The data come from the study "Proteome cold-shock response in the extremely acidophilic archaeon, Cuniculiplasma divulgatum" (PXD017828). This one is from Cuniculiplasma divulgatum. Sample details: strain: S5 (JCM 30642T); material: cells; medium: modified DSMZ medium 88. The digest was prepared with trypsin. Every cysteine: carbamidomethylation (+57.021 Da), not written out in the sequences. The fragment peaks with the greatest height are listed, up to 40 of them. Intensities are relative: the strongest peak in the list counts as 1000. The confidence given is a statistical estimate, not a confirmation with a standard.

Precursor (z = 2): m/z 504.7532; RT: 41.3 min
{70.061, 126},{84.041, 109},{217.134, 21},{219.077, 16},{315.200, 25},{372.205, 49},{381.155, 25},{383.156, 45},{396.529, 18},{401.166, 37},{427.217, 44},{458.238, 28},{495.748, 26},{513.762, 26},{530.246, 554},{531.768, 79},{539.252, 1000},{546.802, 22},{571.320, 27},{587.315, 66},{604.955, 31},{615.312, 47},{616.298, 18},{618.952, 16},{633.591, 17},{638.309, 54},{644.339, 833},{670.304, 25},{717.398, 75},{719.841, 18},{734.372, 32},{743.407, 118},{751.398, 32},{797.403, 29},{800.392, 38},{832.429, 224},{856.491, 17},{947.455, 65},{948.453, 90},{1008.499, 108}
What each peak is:
638.309,y5+
751.398,y6+
734.372,y6-NH3+
495.748,prec-H2O++
1008.499,prec+
Match: EQINFTEK, 90%
Modified residues: none
Elemental formula: C44H69N11O16
Bond coverage: 2 of 7
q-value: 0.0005
Protein: Bifunctional phosphoglucose/phosphomannose isomerase (CPM_0635, A0A1N5TS54)
Position in protein: 18-25
Species: Cuniculiplasma divulgatum